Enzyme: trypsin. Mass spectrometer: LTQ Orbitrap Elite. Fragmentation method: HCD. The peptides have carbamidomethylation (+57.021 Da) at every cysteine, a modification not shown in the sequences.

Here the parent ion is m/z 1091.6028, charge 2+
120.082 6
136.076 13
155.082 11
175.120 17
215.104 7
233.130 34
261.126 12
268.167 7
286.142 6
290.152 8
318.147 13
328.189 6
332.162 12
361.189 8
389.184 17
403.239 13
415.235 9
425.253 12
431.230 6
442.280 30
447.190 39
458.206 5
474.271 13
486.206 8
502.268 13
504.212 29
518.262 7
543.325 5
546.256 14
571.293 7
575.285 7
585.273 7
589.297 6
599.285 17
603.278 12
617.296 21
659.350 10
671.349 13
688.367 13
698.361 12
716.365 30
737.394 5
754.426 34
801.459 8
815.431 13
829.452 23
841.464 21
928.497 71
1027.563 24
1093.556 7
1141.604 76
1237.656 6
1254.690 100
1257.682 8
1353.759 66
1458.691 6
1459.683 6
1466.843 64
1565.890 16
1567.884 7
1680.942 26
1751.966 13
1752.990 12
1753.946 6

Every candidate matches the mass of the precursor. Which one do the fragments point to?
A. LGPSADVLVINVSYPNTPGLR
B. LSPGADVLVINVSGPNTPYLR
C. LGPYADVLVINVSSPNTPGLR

Choice C (LGPYADVLVINVSSPNTPGLR).

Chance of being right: 0.99
Peak annotations:
mz,ion
136.076,imm Y
155.082,int(GP)
175.120,y1
215.104,int(DV)
233.130,int(PY-CO)
261.126,int(PY)
268.167,b3
286.142,int(ADV)
318.147,int(GPY)
328.189,int(DVL)
332.162,int(PYA)
389.184,int(GPYA)
403.239,a4
425.253,y4-NH3
431.230,b4
442.280,y4
447.190,int(PYAD)
474.271,a5
502.268,b5
543.325,y5
546.256,int(PYADV)
589.297,a6
599.285,b6-H2O
617.296,b6
688.367,a7
698.361,b7-H2O
716.365,b7
737.394,y7-NH3
754.426,y7
801.459,a8
829.452,b8
841.464,y8
928.497,y9
1027.563,y10
1141.604,y11
1237.656,y12-NH3
1254.690,y12
1353.759,y13
1466.843,y14
1565.890,y15
1680.942,y16
1751.966,y17